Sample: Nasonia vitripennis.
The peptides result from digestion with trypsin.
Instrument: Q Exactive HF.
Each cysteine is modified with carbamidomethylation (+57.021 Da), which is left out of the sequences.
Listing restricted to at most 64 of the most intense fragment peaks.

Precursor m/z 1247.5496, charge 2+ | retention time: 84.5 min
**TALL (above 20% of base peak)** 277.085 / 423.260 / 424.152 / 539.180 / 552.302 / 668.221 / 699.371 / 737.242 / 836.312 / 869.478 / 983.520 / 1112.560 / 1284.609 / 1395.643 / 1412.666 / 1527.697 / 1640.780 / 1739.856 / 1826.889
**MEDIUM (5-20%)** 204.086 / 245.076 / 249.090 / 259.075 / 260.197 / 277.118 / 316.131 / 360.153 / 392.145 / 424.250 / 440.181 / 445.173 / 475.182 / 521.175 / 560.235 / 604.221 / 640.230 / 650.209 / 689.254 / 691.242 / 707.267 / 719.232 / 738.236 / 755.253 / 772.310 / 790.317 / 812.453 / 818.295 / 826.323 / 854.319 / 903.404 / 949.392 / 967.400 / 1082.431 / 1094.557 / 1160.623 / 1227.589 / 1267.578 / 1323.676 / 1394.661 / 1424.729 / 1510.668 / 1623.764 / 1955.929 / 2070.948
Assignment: M[+15.9949]EFDESVLDQGDENGIFEYIK
Estimated probability: 99%
Modifications: oxidation on M1; Monoisotopic mass: 2493.0894 Da; Bonds covered: 18 of 20; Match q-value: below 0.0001; From protein: Apolipophorins (100120378, A0A7M7G5E8); Protein positions: 1717-1737; Organism: Nasonia vitripennis; Precursor neutral mass: 2493.085 Da; Residues the ladder does not order: M1-E2, I20-K21
Ions assigned: int DE 245.076, a2 249.090, b2-H2O 259.075, y2 260.197, b2 277.085, int EF 277.118, b3-CH4SO 360.153, int EFD 392.145, y3 423.260, b3 424.152, int FEY 440.181, b4-CH4SO 475.182, b4-H2O 521.175, b4 539.180, y4 552.302, b5-CH4SO 604.221, a5 640.230, b5-H2O 650.209, b5 668.221, y5 699.371, b6-H2O 737.242, b6 755.253, y6 812.453, a7 826.323, b7-H2O 836.312, b7 854.319, y7 869.478, b8-CH4SO 903.404, b8-H2O 949.392, b8 967.400, y8 983.520, b9 1082.431, y9-H2O 1094.557, y9 1112.560, y10 1227.589, y11-NH3 1267.578, y11 1284.609, y12-H2O 1394.661, y12-NH3 1395.643, y12 1412.666, y13-NH3 1510.668, y13 1527.697, y14-NH3 1623.764, y14 1640.780, y15 1739.856, y16 1826.889, y17 1955.929, y18 2070.948